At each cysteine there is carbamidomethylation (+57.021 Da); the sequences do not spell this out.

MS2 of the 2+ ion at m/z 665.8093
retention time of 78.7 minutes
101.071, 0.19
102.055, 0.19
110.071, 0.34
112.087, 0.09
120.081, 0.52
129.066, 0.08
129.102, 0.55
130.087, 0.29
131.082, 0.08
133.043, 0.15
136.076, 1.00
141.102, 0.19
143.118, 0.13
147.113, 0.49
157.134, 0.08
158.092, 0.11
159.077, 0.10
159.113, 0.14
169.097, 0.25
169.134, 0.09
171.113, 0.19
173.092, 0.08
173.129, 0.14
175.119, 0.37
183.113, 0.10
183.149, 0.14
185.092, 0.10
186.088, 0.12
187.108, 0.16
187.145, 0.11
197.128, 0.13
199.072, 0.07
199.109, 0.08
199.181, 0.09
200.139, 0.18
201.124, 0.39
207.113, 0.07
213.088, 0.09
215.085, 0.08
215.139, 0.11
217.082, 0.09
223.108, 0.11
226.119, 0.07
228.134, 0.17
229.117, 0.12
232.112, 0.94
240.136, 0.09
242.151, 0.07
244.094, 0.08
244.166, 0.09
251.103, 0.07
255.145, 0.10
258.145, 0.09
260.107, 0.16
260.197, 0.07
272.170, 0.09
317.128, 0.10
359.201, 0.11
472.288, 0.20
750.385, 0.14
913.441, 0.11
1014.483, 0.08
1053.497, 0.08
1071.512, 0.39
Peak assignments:
175.119	y1
272.170	y2
359.201	y3
472.288	y4
750.385	y6
913.441	y7
1014.483	y8
1071.512	y9
260.107	b2
317.128	b3
158.092	y1-NH3
255.145	y2-NH3
1053.497	y9-H2O
133.043	a1
232.112	a2
240.136	int. VGT-H2O
258.145	int. VGT
112.087	imm R-NH3
136.076	imm Y
Peptide call: CVGTYYDISPR, near certain
PTMs: only the fixed ones; Elemental formula: C58H87N15O19S; Calculated monoisotopic mass: 1329.6023 Da; Share of listed intensity explained: 38%; Cleavages seen: 8 of 10; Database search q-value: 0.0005; Species: Caenorhabditis elegans; Precursor neutral mass: 1329.604 Da; Order not fixed by the main ion series: C1-V2, Y6-D7

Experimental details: Species listed for the study: Caenorhabditis elegans and Homo sapiens. enzyme=trypsin. The fragmentation method was HCD, and the measurements were made on Q Exactive HF.